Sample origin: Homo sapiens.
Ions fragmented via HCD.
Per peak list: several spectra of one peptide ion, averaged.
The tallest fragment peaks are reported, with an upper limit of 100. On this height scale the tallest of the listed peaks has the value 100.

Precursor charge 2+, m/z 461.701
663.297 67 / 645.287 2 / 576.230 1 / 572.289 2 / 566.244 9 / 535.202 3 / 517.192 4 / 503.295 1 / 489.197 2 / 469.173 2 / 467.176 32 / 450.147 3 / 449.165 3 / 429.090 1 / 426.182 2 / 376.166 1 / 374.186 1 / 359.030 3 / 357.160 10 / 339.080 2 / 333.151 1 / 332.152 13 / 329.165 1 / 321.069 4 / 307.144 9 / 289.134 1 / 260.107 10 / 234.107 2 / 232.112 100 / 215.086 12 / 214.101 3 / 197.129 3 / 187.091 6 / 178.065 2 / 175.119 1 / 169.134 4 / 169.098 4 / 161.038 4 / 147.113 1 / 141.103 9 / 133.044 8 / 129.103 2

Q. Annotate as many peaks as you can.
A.
| m/z | ion |
|---|---|
| 147.113 | y1+ |
| 307.144 | y2+ |
| 467.176 | y3+ |
| 566.244 | y4+ |
| 663.297 | y5+ |
| 332.152 | y5++ |
| 260.107 | b2+ |
| 357.160 | b3+ |
| 129.103 | y1-H2O+ |
| 289.134 | y2-H2O+ |
| 449.165 | y3-H2O+ |
| 450.147 | y3-NH3+ |
| 133.044 | a1+ |
| 232.112 | a2+ |
| 329.165 | a3+ |
| 169.134 | internal VP-CO |
| 197.129 | internal VP |
| 321.069 | internal C(cam)C(cam) |
| 517.192 | internal PVC(cam)C(cam) |

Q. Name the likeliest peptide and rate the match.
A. C(cam)VPVC(cam)C(cam)K, 0.99

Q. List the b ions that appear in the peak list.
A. b2 and b3.

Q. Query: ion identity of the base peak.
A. m/z 232.112 is labelled a2+, which refers to the first 2 residues (CV), charge 1+, minus CO.

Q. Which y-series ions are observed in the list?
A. y1, y2, y3, y4 and y5.